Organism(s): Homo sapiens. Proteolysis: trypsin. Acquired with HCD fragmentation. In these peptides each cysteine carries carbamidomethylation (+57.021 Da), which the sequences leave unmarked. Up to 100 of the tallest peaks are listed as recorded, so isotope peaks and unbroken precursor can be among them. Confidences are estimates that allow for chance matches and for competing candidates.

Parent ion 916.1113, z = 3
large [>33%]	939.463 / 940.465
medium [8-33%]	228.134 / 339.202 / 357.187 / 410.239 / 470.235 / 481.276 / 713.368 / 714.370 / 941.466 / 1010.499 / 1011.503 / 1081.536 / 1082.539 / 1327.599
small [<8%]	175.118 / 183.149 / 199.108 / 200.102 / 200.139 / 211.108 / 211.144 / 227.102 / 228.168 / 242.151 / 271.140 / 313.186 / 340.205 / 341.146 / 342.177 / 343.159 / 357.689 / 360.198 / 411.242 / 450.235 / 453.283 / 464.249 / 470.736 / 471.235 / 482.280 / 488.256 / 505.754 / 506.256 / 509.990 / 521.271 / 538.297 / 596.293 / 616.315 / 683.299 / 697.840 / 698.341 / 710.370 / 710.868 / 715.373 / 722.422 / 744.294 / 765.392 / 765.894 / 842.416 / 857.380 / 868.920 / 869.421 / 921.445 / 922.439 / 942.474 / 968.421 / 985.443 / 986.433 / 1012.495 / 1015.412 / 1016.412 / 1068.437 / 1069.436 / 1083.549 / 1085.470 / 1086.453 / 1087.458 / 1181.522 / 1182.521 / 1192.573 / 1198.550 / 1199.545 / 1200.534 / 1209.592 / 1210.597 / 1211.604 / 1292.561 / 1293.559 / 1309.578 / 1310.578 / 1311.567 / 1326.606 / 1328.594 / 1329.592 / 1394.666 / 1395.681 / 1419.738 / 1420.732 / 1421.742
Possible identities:
1. NLDPENGSGMALQPLQAAPEPGAQGQR [confident, 99%]
Formula: C114H184N36O41S | Error: -0.7 ppm | Explained intensity: 89% | Backbone bonds with an ion: 17 of 26 | Protein: Zinc transporter ZIP5 (SLC39A5, Q6ZMH5) | Residues: 329-355 | Organism: Homo sapiens | Neutral mass: 2745.312 Da | Stretches of unproven order: N1-L2, P4-N6, G7-M10, P14-L15, G22-A23, G25-Q26
Peak identities: 175.118 (y1) | 183.149 (internal PL-CO) | 199.108 (internal PE-CO) | 200.102 (internal QA) | 200.139 (a2) | 211.108 (b2-NH3) | 211.144 (internal PL) | 227.102 (internal PE) | 228.134 (b2) | 242.151 (internal LQ) | 271.140 (internal QAA) | 313.186 (internal ALQ) | 339.202 (internal LQP) | 340.205 (internal LQP iso1) | 341.146 (internal PEN) | 343.159 (b3) | 357.187 (y7++) | 357.689 (y7++ iso1) | 360.198 (y3) | 410.239 (internal ALQP) | 411.242 (internal ALQP iso1) | 470.235 (y9++) | 470.736 (y9++ iso1) | 471.235 (y9++ iso2) | 481.276 (internal PLQAA) | 482.280 (internal PLQAA iso1) | 488.256 (y4) | 505.754 (y10++) | 506.256 (y10++ iso1) | 596.293 (y12-H2O++) | 616.315 (y6) | 683.299 (b6) | 710.370 (y14++) | 710.868 (y14++ iso1) | 713.368 (y7) | 714.370 (y7 iso1) | 715.373 (y7 iso2) | 765.392 (y15-H2O++) | 765.894 (y15-H2O++ iso1) | 842.416 (y8) | 921.445 (y9-H2O) | 922.439 (y9-NH3) | 939.463 (y9) | 940.465 (y9 iso1) | 941.466 (y9 iso2) | 942.474 (y9 iso3) | 1010.499 (y10) | 1011.503 (y10 iso1) | 1015.412 (b10) | 1016.412 (b10 iso1) | 1068.437 (b11-H2O) | 1069.436 (b11-NH3) | 1081.536 (y11) | 1082.539 (y11 iso1) | 1083.549 (y11 iso2) | 1086.453 (b11) | 1087.458 (b11 iso1) | 1181.522 (b12-H2O) | 1182.521 (b12-H2O iso1) | 1192.573 (y12-NH3) | 1199.545 (b12) | 1209.592 (y12) | 1210.597 (y12 iso1) | 1211.604 (y12 iso2) | 1309.578 (b13-H2O) | 1310.578 (b13-NH3) | 1327.599 (b13) | 1328.594 (b13 iso1) | 1329.592 (b13 iso2) | 1419.738 (y14) | 1420.732 (y14 iso1) | 1421.742 (y14 iso2)